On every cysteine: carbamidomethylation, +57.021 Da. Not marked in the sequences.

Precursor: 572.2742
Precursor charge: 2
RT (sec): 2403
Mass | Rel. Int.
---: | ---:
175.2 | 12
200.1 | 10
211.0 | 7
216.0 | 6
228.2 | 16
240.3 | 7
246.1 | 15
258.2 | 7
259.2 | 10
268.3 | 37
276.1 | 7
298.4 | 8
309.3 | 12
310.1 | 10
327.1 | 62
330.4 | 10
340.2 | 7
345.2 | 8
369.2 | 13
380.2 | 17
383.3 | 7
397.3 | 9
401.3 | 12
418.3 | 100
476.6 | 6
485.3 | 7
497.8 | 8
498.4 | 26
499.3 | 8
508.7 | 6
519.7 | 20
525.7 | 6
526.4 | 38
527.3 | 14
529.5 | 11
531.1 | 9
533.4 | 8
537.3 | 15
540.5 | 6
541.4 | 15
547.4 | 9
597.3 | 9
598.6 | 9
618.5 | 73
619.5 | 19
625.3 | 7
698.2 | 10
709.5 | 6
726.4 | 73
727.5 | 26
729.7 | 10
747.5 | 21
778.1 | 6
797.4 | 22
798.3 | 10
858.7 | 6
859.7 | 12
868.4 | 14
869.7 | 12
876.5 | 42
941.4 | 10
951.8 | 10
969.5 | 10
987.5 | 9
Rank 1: (-17.03)-QREEAEAATR, probability 99%
Chemical formula: C45H74N16O19
Calculated monoisotopic mass: 1142.5316 Da
Cleavages seen: 8 of 9
Residues the ladder does not order: Q1-R2
Fragment assignments: 175.2 is y_1 | 240.3 is a_2 | 258.2 is y_2-H2O | 268.3 is b_2 | 380.2 is b_3-NH3 | 397.3 is b_3 | 401.3 is y_4-NH3 | 418.3 is y_4 | 485.3 is b_9 2+ | 526.4 is b_4 | 527.3 is b_4 iso1 | 547.4 is y_5 | 597.3 is b_5 | 618.5 is y_6 | 619.5 is y_6 iso1 | 709.5 is b_6-NH3 | 726.4 is b_6 | 727.5 is b_6 iso1 | 747.5 is y_7 | 797.4 is b_7 | 798.3 is b_7 iso1 | 868.4 is b_8 | 876.5 is y_8 | 969.5 is b_9

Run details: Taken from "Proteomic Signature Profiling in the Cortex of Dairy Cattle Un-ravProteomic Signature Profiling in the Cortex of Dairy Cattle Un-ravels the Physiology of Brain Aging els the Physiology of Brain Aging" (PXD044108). The material is from Bos taurus. Experimental condition: material: brain cortex; health: healthy; treatment: aged (16-24 years). Proteins were digested with trypsin. Run on LTQ Orbitrap, fragmented with CID. The fragment scans are low resolution (about ±0.5 m/z).